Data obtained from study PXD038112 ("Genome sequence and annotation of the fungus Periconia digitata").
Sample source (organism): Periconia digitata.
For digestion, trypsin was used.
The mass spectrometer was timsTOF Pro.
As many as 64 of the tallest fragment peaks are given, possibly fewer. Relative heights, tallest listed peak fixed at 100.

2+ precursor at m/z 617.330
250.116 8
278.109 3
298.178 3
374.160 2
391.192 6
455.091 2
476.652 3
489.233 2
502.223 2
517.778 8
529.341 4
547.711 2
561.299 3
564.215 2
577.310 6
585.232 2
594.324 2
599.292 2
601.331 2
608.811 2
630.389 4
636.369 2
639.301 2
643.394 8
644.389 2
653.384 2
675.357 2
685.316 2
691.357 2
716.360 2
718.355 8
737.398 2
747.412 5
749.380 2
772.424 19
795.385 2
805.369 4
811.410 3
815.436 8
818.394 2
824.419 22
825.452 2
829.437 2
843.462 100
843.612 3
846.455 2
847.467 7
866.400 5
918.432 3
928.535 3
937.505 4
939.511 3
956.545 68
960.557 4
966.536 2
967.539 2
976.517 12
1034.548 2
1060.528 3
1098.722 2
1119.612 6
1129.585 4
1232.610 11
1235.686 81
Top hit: NYIAENLQLR
Est. probability: 99%
Other candidates: none found
Modifications: none
Calculated monoisotopic mass: 1232.6513 Da
Matched intensity: 46%
Cleavages seen: 7 of 9
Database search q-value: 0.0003
Species: Periconia digitata
Measured neutral mass: 1232.645 Da
Order not shown by the fragments: Q8-R10
Interpreted peaks:
250.116 8 a2
278.109 3 b2
298.178 3 unknown
374.160 2 unknown
391.192 6 b3
455.091 2 unknown
476.652 3 unknown
489.233 2 unknown
502.223 2 unknown
517.778 8 unknown
529.341 4 y4
547.711 2 unknown
561.299 3 unknown
564.215 2 unknown
577.310 6 unknown
585.232 2 unknown
594.324 2 unknown
599.292 2 unknown
601.331 2 unknown
608.811 2 precursor-NH3²⁺
630.389 4 unknown
636.369 2 unknown
639.301 2 unknown
643.394 8 y5
644.389 2 unknown
653.384 2 unknown
675.357 2 unknown
685.316 2 unknown
691.357 2 unknown
716.360 2 unknown
718.355 8 unknown
737.398 2 unknown
747.412 5 unknown
749.380 2 unknown
772.424 19 y6
795.385 2 unknown
805.369 4 unknown
811.410 3 unknown
815.436 8 unknown
818.394 2 b7
824.419 22 unknown
825.452 2 y7-H2O
829.437 2 unknown
843.462 100 y7
843.612 3 unknown
846.455 2 unknown
847.467 7 unknown
866.400 5 unknown
918.432 3 unknown
928.535 3 unknown
937.505 4 unknown
939.511 3 y8-NH3
956.545 68 y8
960.557 4 unknown
966.536 2 unknown
967.539 2 unknown
976.517 12 unknown
1034.548 2 unknown
1060.528 3 unknown
1098.722 2 unknown
1119.612 6 y9
1129.585 4 unknown
1232.610 11 unknown
1235.686 81 unknown